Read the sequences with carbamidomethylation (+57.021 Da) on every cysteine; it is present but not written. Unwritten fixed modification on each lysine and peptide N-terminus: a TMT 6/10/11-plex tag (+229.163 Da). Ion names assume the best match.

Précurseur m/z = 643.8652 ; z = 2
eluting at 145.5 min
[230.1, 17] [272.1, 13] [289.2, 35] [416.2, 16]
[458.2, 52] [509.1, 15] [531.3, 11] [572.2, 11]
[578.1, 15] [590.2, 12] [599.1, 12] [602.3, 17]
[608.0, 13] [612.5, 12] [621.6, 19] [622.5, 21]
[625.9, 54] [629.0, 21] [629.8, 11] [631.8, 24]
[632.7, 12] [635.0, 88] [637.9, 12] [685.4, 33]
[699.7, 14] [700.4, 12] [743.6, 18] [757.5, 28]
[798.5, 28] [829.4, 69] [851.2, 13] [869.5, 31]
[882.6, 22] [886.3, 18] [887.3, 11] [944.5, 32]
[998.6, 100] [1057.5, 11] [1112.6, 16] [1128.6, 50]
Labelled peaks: 998.6 = b_7, 635.0 = parent-H2O 2+, 829.4 = y_7, 458.2 = b_2, 289.2 = y_2, 685.4 = b_4, 944.5 = y_8, 869.5 = b_6, 798.5 = b_5, 602.3 = y_5, 1112.6 = b_8, 272.1 = y_2-NH3, 572.2 = b_3
Peptide candidates: {"LDNLLAENR": "99%"}
PTMs: only the fixed ones | Elemental formula: C52[13C]4H96N15[15N]O18 | Monoisotopic mass: 1285.7193 Da | Precursor error: -2.7 ppm | Matched intensity: 52% | Bond coverage: 8 of 8 | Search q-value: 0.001 | Neutral mass: 1285.716 Da

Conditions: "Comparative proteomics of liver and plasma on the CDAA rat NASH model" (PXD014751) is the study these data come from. The sample is from Rattus norvegicus. Conditions of this sample: strain: Han Wistar (RjHan:WI); time: 12 weeks on diet; diet: CDAA and CSAA animals mixed in one TMT plex. The sample was digested using trypsin. These are CID spectra acquired on Orbitrap Fusion Lumos. Expect fragment mass errors of up to 0.5 m/z.